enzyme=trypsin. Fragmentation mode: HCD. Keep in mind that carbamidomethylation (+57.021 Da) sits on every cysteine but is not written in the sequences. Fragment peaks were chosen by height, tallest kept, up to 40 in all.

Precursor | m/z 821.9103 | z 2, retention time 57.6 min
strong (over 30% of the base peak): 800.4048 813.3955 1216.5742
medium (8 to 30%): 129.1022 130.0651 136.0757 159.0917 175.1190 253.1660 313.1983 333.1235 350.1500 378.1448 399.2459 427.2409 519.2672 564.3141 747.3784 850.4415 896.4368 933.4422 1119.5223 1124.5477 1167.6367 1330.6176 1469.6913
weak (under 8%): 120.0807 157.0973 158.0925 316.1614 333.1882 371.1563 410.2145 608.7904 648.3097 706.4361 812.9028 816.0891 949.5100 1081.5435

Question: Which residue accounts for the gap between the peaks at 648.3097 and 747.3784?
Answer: The gap amounts to 99.0687; the matching residue is valine (V) at residue mass 99.0684.

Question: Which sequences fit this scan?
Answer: (carb)-IRNPWGEVEWTGR
Confidence: confident, 99%

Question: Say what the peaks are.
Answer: 129.1022 a1, 157.0973 b1, 158.0925 y1-NH3, 159.0917 immonium W, 175.1190 y1, 313.1983 b2, 316.1614 y3-NH3, 333.1882 y3, 399.2459 a3, 410.2145 b3-NH3, 427.2409 b3, 519.2672 y4, 608.7904 y10++, 648.3097 y5, 747.3784 y6, 812.9028 precursor-H2O++, 813.3955 precursor-NH3++, 896.4368 b7, 933.4422 y8, 1119.5223 y9, 1124.5477 b9, 1216.5742 y10, 1330.6176 y11, 1469.6913 y12-NH3

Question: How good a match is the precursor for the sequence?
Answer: The error is +3.0 ppm, given a calculated m/z of 821.9079.

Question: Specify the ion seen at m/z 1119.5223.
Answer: m/z 1119.5223, ion y9, the last 9 residues (WGEVEWTGR), charge 1+.

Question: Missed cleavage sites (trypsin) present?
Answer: 1 skipped, after R2.